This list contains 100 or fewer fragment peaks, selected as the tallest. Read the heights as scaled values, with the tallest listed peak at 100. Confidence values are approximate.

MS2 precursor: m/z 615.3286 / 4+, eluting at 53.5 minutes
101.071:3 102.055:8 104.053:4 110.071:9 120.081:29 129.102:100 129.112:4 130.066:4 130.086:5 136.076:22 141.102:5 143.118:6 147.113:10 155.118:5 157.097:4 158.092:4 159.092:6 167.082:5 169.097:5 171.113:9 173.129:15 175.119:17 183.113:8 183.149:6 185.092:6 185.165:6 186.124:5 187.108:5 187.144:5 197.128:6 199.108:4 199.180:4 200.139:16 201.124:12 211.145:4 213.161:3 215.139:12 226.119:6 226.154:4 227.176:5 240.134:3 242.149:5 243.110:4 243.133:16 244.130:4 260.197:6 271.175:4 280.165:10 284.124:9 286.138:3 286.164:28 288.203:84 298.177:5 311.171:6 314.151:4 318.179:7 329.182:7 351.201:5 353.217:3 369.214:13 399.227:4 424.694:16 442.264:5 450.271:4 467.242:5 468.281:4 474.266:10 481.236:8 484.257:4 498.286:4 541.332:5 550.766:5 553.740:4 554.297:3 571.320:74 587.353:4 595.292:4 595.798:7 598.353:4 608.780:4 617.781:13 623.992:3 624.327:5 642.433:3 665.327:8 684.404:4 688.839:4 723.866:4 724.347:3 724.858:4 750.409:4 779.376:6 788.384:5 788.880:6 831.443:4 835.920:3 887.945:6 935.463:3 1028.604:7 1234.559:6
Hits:
  AKEIVPGDLVEVSVGDKIPADIR + a calcium ion in place of two protons (+37.947 Da) (site open) (confidence 90%)
Precursor neutral mass: 2457.285 Da
Peak labels:
175.119  y1
288.203  y2
474.266  y4
571.320  y5
286.164  y5++
684.404  y6
200.139  b2
329.182  b3
442.264  b4
541.332  b5
424.694  b8++
481.236  b9++
595.292  b11++
887.945  b17++
158.092  y1-NH3
554.297  y5-NH3
183.113  b2-NH3
311.171  b3-H2O
226.119  internal SVG-H2O
244.130  internal SVG
284.124  internal PAD
102.055  imm E
129.112  imm R

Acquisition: Digestion was done with trypsin. Instrument: Q Exactive Plus (fragmentation by HCD).